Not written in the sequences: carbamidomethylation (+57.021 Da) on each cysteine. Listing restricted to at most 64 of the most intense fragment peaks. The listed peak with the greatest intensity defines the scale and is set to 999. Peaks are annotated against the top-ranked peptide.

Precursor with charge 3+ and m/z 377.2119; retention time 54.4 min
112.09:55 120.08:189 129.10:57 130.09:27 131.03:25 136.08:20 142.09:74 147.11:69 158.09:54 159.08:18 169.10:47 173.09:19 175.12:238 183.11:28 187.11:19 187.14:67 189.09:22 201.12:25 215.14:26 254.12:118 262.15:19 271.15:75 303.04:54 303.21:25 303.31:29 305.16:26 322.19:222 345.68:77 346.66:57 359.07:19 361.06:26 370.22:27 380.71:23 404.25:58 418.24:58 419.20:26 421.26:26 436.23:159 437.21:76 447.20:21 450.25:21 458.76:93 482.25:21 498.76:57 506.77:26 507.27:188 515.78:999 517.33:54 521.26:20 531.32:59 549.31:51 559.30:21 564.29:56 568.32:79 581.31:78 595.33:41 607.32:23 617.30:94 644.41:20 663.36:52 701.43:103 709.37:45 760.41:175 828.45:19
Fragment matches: 112.09 imm R-NH3; 120.08 imm F; 158.09 y1-NH3; 175.12 y1; 271.15 internal NR; 305.16 y2-NH3; 322.19 y2; 370.22 b3; 380.71 y6++; 419.20 y3-NH3; 436.23 y3; 450.25 b4-NH3; 458.76 y7++; 482.25 internal NRPN; 507.27 y8-NH3++; 515.78 y8++; 549.31 y4; 564.29 b5-NH3; 581.31 b5; 663.36 y5; 760.41 y6
Candidates, best first:
1) VNRPNLNFR (near certain, 99%)
Precursor mass error: -1.2 ppm; Matched intensity: 60%; Cleavages seen: 8 of 8; Measured neutral mass: 1128.614 Da; Specificity: one end was not made by the enzyme

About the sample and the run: Cleaved with trypsin. MS/MS acquired on Q Exactive HF.